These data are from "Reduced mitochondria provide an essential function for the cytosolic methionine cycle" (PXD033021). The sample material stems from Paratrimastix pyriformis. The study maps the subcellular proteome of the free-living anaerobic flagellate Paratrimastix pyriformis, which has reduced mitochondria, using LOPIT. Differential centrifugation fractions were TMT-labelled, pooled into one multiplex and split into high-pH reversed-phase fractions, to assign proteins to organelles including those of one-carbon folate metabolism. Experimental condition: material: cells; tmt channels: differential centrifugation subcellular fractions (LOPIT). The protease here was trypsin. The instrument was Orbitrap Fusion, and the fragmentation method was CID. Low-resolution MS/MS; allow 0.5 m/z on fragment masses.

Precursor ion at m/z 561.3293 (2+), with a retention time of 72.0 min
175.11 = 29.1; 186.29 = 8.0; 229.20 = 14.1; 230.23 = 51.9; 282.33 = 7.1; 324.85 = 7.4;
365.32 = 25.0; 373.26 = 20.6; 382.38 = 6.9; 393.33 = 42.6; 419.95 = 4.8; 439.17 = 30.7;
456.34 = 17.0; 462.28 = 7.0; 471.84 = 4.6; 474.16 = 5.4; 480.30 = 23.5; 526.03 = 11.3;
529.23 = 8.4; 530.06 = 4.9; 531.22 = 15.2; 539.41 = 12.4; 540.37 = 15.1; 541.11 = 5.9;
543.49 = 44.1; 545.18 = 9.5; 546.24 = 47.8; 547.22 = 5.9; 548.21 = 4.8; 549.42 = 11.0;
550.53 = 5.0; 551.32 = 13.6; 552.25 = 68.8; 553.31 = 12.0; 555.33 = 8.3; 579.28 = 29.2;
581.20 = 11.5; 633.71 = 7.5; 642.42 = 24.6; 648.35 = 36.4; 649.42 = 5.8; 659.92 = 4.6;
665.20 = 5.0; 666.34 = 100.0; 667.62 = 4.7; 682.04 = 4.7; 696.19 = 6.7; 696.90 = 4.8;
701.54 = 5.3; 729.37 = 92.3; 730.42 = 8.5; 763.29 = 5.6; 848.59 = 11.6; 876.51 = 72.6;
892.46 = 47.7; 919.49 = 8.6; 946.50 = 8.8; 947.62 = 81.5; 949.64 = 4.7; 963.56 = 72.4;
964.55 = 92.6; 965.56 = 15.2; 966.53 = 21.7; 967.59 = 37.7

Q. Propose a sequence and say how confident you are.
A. (tmt)-YSVSPLAR, 99%

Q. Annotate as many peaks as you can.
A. 666.34 -> b4+, 729.37 -> y7+, 947.62 -> b7+, 876.51 -> b6+, 552.25 -> p-H2O++, 543.49 -> y5+, 393.33 -> b1+, 648.35 -> b4-H2O+, 579.28 -> b3+, 175.11 -> y1+, 365.32 -> a1+ or y7++, 642.42 -> y6+, 480.30 -> b2+, 456.34 -> y4+, 551.32 -> a3+, 730.42 -> y7+ isotope, 462.28 -> b2-H2O+, 649.42 -> b4-H2O+ isotope, 763.29 -> b5+

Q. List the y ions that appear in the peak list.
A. y1, y4, y5, y6 and y7.

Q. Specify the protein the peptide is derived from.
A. Dipeptidyl peptidase IV (CD26) (PAPYR_7888, A0ABQ8UBU6), residues 133 to 140.

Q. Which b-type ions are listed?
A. b1, b2, b3, b4, b5, b6 and b7.

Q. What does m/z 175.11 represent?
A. The annotation at m/z 175.11 is y1+, which stands for the last residue (R), charge 1+.